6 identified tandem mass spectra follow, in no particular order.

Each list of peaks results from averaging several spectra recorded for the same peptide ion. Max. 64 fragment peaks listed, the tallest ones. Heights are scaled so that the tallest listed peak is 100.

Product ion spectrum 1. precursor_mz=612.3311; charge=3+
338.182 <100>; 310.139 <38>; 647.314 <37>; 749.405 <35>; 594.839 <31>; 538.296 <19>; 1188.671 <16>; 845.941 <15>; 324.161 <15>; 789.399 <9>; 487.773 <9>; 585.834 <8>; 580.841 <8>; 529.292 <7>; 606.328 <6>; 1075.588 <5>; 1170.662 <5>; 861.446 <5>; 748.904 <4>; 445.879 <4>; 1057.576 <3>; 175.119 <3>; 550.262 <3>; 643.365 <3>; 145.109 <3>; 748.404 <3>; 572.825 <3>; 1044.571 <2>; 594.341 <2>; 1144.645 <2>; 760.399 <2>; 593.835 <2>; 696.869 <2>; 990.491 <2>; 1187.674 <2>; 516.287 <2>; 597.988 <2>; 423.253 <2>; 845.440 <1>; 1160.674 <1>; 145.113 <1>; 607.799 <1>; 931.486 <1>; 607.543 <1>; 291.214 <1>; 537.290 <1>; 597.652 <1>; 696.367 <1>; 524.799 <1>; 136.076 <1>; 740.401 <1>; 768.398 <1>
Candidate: [iTRAQ4plex]-LGEK[iTRAQ4plex]EETIPPDYR, firm
Modified residues: an iTRAQ 4-plex tag on the N-terminus and an iTRAQ 4-plex tag on K4
Explained intensity: 86%
Order not shown by the fragments: G2-E3, K4-E5, P10-D11
Peak assignments:
| m/z | ion |
|---|---|
| 338.18 | y_2 |
| 310.14 | internal-PPD |
| 647.31 | y_5 |
| 749.41 | b_11++ |
| 594.84 | b_8++ |
| 538.30 | b_7++ |
| 1188.67 | b_8 |
| 324.16 | y_5++ |
| 789.40 | y_12++ |
| 487.77 | b_6++ |
| 585.83 | b_8-H2O++ |
| 529.29 | b_7-H2O++ |
| 606.33 | p-H2O+++ |
| 1075.59 | b_7 |
| 1170.66 | b_8-H2O |
| 861.45 | y_7 |
| 1057.58 | b_7-H2O |
| 175.12 | y_1 |
| 550.26 | y_4 |
| 643.37 | b_9++ |
| 145.11 | cleaved tag |
| 760.40 | y_6 |
| 696.87 | y_10++ isotope |
| 990.49 | y_8 |
| 423.25 | b_5++ |
| 1160.67 | a_8 |
| 696.37 | y_10++ |
| 136.08 | immonium Y |
| 740.40 | b_11-H2O++ |

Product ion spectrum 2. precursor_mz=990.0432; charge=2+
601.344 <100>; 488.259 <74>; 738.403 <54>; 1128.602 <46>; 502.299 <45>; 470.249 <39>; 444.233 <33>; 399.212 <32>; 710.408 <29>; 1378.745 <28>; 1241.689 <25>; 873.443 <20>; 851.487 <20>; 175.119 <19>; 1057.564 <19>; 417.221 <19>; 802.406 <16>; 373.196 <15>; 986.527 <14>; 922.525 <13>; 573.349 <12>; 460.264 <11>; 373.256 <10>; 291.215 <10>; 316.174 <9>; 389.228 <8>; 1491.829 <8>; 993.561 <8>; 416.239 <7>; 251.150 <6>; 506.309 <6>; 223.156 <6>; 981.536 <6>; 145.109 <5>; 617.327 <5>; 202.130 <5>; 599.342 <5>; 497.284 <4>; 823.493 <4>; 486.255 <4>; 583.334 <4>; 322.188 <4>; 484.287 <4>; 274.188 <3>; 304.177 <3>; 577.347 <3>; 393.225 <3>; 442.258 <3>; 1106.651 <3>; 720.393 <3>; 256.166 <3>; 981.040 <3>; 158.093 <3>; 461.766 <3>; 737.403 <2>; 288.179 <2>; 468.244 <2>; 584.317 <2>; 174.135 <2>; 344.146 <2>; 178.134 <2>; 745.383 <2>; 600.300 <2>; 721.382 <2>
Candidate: [iTRAQ4plex]-GNTALHIAALAGQDEVVR, firm
Modified residues: an iTRAQ 4-plex tag on the N-terminus
Explained intensity: 89%
Order not shown by the fragments: none
Peak assignments:
| m/z | ion |
|---|---|
| 601.34 | b_5 |
| 488.26 | b_4 |
| 738.40 | b_6 |
| 1128.60 | y_11 |
| 502.30 | y_4 |
| 470.25 | b_4-H2O |
| 399.21 | b_3-H2O |
| 710.41 | a_6 |
| 1378.75 | y_13 |
| 1241.69 | y_12 |
| 873.44 | y_8 |
| 851.49 | b_7 |
| 175.12 | y_1 |
| 1057.56 | y_10 |
| 417.22 | b_3 |
| 802.41 | y_7 |
| 986.53 | y_9 |
| 922.53 | b_8 |
| 573.35 | a_5 |
| 460.26 | a_4 |
| 373.26 | y_3 |
| 316.17 | b_2 |
| 389.23 | a_3 |
| 1491.83 | y_14 |
| 993.56 | b_9 |
| 251.15 | internal-LH |
| 223.16 | internal-LH-CO |
| 981.54 | p-NH3++ |
| 145.11 | cleaved tag |
| 617.33 | y_5 |
| 202.13 | b_1 |
| 497.28 | b_9++ |
| 823.49 | a_7 |
| 583.33 | b_5-H2O |
| 322.19 | internal-ALH |
| 484.29 | y_4-H2O |
| 274.19 | y_2 |
| 393.23 | internal-HIAA |
| 1106.65 | b_10 |
| 720.39 | b_6-H2O |
| 256.17 | internal-IAA |
| 981.04 | p-H2O++ |
| 158.09 | y_1-NH3 |
| 288.18 | a_2 |
| 584.32 | b_5-NH3 |
| 174.14 | a_1 |
| 344.15 | internal-DEV |
| 745.38 | y_6 |
| 600.30 | y_5-NH3 |
| 721.38 | b_6-NH3 |

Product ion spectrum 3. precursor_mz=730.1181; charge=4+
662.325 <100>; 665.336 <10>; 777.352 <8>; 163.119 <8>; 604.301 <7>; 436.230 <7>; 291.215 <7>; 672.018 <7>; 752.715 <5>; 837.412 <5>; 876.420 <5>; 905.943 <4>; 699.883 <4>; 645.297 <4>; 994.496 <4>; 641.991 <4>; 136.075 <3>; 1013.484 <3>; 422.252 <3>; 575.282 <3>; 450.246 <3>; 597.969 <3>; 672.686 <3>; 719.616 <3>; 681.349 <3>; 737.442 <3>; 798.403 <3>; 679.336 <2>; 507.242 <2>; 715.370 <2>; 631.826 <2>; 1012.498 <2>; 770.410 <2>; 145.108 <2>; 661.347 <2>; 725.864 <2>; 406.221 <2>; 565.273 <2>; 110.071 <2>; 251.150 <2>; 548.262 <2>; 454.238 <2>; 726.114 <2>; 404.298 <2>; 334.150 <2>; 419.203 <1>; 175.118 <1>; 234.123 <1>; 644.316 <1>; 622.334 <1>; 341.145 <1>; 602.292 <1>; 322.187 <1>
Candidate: [iTRAQ4plex]-GTFSQLSELHC[Carbamidomethyl]DK[iTRAQ4plex]LHVDPENFR, firm
Modified residues: an iTRAQ 4-plex tag on the N-terminus, carbamidomethylation on C11 and an iTRAQ 4-plex tag on K13
Explained intensity: 78%
Order not shown by the fragments: G1-F3, S4-Q5, L6-E8, C11-D12
Peak assignments:
| m/z | ion |
|---|---|
| 662.33 | y_5 |
| 665.34 | b_5 |
| 777.35 | y_6 |
| 604.30 | y_13+++ |
| 436.23 | y_3 |
| 752.72 | b_17+++ |
| 837.41 | y_12++ |
| 876.42 | y_7 |
| 905.94 | y_13++ |
| 699.88 | y_10++ |
| 645.30 | y_5-NH3 |
| 994.50 | b_8 |
| 641.99 | y_14+++ |
| 1013.48 | y_8 |
| 422.25 | a_3 |
| 450.25 | b_3 |
| 597.97 | b_13+++ |
| 681.35 | b_15+++ |
| 507.24 | y_8++ |
| 145.11 | cleaved tag |
| 661.35 | internal-C[Carbamidomethyl]DK[iTRAQ4plex]L |
| 725.86 | p-NH3++++ |
| 565.27 | y_4 |
| 110.07 | immonium H |
| 251.15 | internal-LH |
| 548.26 | internal-C[Carbamidomethyl]DK[iTRAQ4plex] |
| 726.11 | p-NH3++++ isotope |
| 419.20 | y_3-NH3 |
| 175.12 | y_1 |
| 644.32 | y_5-H2O |
| 341.15 | internal-PEN |
| 322.19 | y_2 |

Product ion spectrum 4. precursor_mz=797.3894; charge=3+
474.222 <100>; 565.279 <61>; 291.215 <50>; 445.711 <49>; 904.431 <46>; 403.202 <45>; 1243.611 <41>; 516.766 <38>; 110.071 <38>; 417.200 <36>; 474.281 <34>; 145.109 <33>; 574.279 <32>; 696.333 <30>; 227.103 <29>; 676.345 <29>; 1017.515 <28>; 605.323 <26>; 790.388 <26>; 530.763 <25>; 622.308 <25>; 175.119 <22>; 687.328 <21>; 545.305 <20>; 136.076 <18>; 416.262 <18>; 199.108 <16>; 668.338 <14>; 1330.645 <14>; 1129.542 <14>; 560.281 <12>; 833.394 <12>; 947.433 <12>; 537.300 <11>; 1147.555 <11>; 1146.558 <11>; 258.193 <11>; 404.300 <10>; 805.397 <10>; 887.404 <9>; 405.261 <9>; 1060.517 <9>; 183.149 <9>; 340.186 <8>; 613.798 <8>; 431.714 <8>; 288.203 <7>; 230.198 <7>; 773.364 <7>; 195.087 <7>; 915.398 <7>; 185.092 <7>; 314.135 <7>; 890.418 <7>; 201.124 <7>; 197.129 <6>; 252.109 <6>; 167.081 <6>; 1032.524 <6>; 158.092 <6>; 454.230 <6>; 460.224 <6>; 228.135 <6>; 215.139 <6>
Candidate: [iTRAQ4plex]-IFC[Carbamidomethyl]MHGGLSPELNNMEQIR, firm
Modified residues: an iTRAQ 4-plex tag on the N-terminus and carbamidomethylation on C3
Explained intensity: 73%
Order not shown by the fragments: C3-M4
Peak assignments:
| m/z | ion |
|---|---|
| 474.22 | b_7++ |
| 445.71 | b_6++ |
| 904.43 | y_7 |
| 1243.61 | y_10 |
| 110.07 | immonium H |
| 417.20 | b_5++ |
| 145.11 | cleaved tag |
| 574.28 | b_9++ |
| 696.33 | b_4 |
| 227.10 | internal-PE |
| 676.35 | y_5 |
| 1017.52 | y_8 |
| 790.39 | y_6 |
| 530.76 | b_8++ |
| 622.31 | y_10++ |
| 175.12 | y_1 |
| 687.33 | b_11++ |
| 545.31 | y_4 |
| 416.26 | y_3 |
| 199.11 | internal-PE-CO |
| 668.34 | a_4 |
| 1330.65 | y_11 |
| 1129.54 | b_9-H2O |
| 833.39 | b_5 |
| 947.43 | b_7 |
| 537.30 | a_3 |
| 1147.56 | b_9 |
| 1146.56 | y_9 |
| 258.19 | b_1 |
| 805.40 | a_5 |
| 887.40 | y_7-NH3 |
| 405.26 | b_2 |
| 1060.52 | b_8 |
| 340.19 | internal-PEL |
| 613.80 | b_10-H2O++ |
| 288.20 | y_2 |
| 230.20 | a_1 |
| 773.36 | y_6-NH3 |
| 195.09 | internal-HG |
| 185.09 | internal-SP |
| 314.14 | internal-SPE |
| 890.42 | b_6 |
| 201.12 | internal-LS |
| 252.11 | internal-HGG |
| 167.08 | internal-SP-H2O |
| 1032.52 | a_8 |
| 158.09 | y_1-NH3 |
| 454.23 | internal-PELN |
| 228.14 | internal-LN |

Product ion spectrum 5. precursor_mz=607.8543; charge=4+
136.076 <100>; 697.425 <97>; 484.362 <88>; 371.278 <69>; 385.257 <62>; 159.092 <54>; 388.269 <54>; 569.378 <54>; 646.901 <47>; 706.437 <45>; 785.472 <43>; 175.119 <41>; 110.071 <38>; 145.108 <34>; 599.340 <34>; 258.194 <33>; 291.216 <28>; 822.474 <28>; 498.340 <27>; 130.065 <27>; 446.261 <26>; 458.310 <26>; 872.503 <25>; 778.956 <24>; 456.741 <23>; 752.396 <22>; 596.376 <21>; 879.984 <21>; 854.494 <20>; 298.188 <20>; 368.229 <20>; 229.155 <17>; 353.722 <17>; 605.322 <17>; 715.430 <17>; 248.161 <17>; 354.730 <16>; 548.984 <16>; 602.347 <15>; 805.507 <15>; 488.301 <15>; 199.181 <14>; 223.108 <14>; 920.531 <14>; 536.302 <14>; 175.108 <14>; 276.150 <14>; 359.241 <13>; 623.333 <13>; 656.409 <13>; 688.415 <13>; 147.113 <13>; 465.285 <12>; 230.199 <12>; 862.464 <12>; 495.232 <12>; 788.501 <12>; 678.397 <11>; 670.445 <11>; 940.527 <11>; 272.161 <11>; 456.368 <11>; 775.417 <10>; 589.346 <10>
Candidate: [iTRAQ4plex]-LIIWDSYTTNK[iTRAQ4plex]VHAIPLR, firm
Modified residues: an iTRAQ 4-plex tag on the N-terminus and an iTRAQ 4-plex tag on K11
Explained intensity: 65%
Order not shown by the fragments: N10-K11, P16-L17
Peak assignments:
| m/z | ion |
|---|---|
| 136.08 | immonium Y |
| 697.43 | y_11++ |
| 484.36 | b_3 |
| 371.28 | b_2 |
| 385.26 | y_3 |
| 159.09 | immonium W |
| 569.38 | y_5 |
| 646.90 | y_10++ |
| 706.44 | y_6 |
| 785.47 | b_5 |
| 175.12 | y_1 |
| 110.07 | immonium H |
| 145.11 | cleaved tag |
| 258.19 | b_1 |
| 822.47 | y_13++ |
| 498.34 | y_4 |
| 872.50 | b_6 |
| 778.96 | y_12++ |
| 596.38 | y_9++ |
| 879.98 | y_14++ |
| 854.49 | b_6-H2O |
| 368.23 | y_3-NH3 |
| 353.72 | y_6++ |
| 805.51 | y_7 |
| 488.30 | internal-TNK[iTRAQ4plex] |
| 688.42 | y_11-H2O++ |
| 465.29 | y_11+++ |
| 230.20 | a_1 |
| 670.45 | b_4 |
| 456.37 | a_3 |
| 589.35 | internal-TTNK[iTRAQ4plex] |

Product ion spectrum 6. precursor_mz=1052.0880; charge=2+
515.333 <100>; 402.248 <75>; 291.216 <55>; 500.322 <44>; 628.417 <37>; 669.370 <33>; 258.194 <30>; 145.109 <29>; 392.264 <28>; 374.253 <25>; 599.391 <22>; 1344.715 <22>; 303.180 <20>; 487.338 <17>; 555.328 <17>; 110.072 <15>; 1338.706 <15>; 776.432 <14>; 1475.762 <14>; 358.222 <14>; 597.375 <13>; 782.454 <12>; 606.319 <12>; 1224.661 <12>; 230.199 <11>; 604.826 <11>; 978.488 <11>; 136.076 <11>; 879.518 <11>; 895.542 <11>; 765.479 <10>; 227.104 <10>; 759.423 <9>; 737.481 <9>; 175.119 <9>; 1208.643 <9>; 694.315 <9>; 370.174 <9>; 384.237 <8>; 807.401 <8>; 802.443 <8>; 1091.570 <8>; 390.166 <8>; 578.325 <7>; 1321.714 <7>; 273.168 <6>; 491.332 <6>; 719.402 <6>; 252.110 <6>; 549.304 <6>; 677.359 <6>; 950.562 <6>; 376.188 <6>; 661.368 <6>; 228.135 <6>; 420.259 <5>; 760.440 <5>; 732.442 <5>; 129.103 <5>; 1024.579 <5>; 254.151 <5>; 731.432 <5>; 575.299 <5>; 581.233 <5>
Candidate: [iTRAQ4plex]-GTVLLHNAEELINYTK[iTRAQ4plex], firm
Modified residues: an iTRAQ 4-plex tag on the N-terminus and an iTRAQ 4-plex tag on K16
Explained intensity: 63%
Order not shown by the fragments: G1-T2
Peak assignments:
| m/z | ion |
|---|---|
| 515.33 | b_4 |
| 402.25 | b_3 |
| 291.22 | y_1 |
| 628.42 | b_5 |
| 669.37 | y_4 |
| 145.11 | cleaved tag |
| 392.26 | y_2 |
| 374.25 | a_3 |
| 303.18 | b_2 |
| 487.34 | a_4 |
| 555.33 | y_3 |
| 110.07 | immonium H |
| 1338.71 | y_10 |
| 1475.76 | y_11 |
| 782.45 | y_5 |
| 1224.66 | y_9 |
| 604.83 | b_10++ |
| 136.08 | immonium Y |
| 879.52 | b_7 |
| 895.54 | y_6 |
| 765.48 | b_6 |
| 737.48 | a_6 |
| 1208.64 | b_10 |
| 384.24 | b_3-H2O |
| 252.11 | internal-HN |
| 950.56 | b_8 |
| 661.37 | b_11++ |
| 228.14 | internal-IN |
| 1024.58 | y_7 |

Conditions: Origin (species): Plasmodium falciparum. Which fragmentation method? HCD.